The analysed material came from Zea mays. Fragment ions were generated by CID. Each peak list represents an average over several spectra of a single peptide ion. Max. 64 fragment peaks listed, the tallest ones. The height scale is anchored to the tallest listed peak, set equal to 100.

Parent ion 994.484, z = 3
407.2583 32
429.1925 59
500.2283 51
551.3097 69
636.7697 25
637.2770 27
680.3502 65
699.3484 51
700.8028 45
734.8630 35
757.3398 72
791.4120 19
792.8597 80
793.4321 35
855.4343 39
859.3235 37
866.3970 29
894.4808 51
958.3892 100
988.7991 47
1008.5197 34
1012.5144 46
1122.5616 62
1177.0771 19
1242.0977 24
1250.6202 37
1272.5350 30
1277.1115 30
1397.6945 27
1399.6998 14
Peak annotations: 958.3892 = b9; 551.3097 = y5; 680.3502 = y6; 1122.5616 = y10; 429.1925 = b4; 699.3484 = y12²⁺; 500.2283 = b5; 894.4808 = y8; 988.7991 = precursor-NH3³⁺; 1012.5144 = y18²⁺; 855.4343 = y15²⁺; 859.3235 = b8; 1250.6202 = y11; 734.8630 = y13²⁺; 793.4321 = y7; 1008.5197 = y9; 407.2583 = y3; 1272.5350 = b12; 1277.1115 = y23²⁺; 1397.6945 = y12; 791.4120 = y14²⁺; 1177.0771 = y21²⁺
First choice: DALEAEDDVSQVQLAFQNNTLEGSFIK - 0.99
Modifications: none
Elemental formula: C129H201N33O48
Share of listed intensity explained: 76%
Bonds covered: 17 of 26